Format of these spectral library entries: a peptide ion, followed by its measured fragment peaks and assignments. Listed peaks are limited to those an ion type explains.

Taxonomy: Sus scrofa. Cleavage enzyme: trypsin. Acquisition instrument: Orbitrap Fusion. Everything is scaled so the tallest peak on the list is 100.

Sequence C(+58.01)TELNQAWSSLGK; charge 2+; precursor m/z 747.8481
[129.102 15] y1-H2O
[130.086 10] y1-NH3
[134.027 14] a1
[147.113 10] y1
[159.092 7] immonium W
[187.107 8] y2-NH3
[201.123 7] SL internal
[204.134 35] y2
[235.075 33] a2
[245.059 47] b2-H2O
[263.070 27] b2
[317.218 14] y3
[374.102 53] b3-H2O
[392.113 61] b3
[404.251 28] y4
[487.188 7] b4-H2O
[491.283 59] y5
[505.197 7] b4
[619.242 7] b5
[677.363 53] y6
[800.327 7] b7-H2O
[801.311 9] b7-NH3
[818.331 6] b7
[859.434 19] y8-NH3
[876.457 40] y8
[973.470 14] y9-NH3
[990.502 100] y9
[1103.581 43] y10
[1232.633 25] y11
Confidence: 99%

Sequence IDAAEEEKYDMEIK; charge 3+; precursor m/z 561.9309
[147.112 18] y1
[201.123 20] a2
[229.118 28] b2
[260.197 23] y2
[520.279 14] y4
[583.774 7] y9-H2O^2
[648.290 8] y10-H2O^2
[657.300 15] y10^2
[692.821 26] y11^2
[728.342 67] y12^2
[776.847 11] y13-H2O^2
[777.348 13] y13-NH3^2
[785.852 100] y13^2
[798.376 20] y6
[926.461 9] y7
[1055.511 12] y8
[1184.541 11] y9
Confidence: 99%